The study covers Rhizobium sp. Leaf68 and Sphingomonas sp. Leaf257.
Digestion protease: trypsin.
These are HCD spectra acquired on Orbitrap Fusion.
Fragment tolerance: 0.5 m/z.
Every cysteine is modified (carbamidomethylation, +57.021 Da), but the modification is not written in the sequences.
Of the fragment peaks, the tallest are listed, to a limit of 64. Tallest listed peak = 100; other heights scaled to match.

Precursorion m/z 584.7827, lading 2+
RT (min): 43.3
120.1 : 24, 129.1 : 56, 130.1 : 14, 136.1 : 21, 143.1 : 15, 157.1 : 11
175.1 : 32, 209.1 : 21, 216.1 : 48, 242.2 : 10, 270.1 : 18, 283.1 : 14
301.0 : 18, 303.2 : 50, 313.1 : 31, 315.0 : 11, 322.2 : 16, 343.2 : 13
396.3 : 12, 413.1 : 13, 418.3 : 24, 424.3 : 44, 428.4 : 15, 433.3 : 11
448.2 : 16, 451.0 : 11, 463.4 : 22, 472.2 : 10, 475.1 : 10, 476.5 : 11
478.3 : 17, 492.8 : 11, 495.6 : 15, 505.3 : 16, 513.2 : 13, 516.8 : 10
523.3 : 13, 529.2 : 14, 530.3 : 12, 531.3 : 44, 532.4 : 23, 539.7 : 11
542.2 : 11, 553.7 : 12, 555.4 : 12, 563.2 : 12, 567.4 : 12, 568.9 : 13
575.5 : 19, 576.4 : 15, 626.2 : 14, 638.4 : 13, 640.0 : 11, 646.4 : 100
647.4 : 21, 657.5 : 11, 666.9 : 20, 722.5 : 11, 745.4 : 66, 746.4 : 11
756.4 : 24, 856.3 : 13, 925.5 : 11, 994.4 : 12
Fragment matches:
ion	m/z
y6+	646.4
y7+	745.4
y3+	303.2
b4+	424.3
y5+	531.3
y1+	175.1
y4+	418.3
b2+	209.1
y6+ iso1	647.4
b5-H2O+	505.3
b5+	523.3
a4+	396.3
b10+	994.4
y7+ iso1	746.4
y1-H2O+	157.1
Best match: [Gln->pyro-Glu]-QPSQVDLDGAR
Confidence: firm, 99%
Modified residues: cyclisation to pyroglutamate on the N-terminus
Elemental formula: C48H77N15O19
Monoisotopic mass: 1167.5520 Da
Mass error: -1.0 ppm
Intensity explained: 38%
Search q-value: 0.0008
Observed mass: 1167.551 Da
Order not fixed by the main ion series: Q1-P2, S3-Q4, G9-A10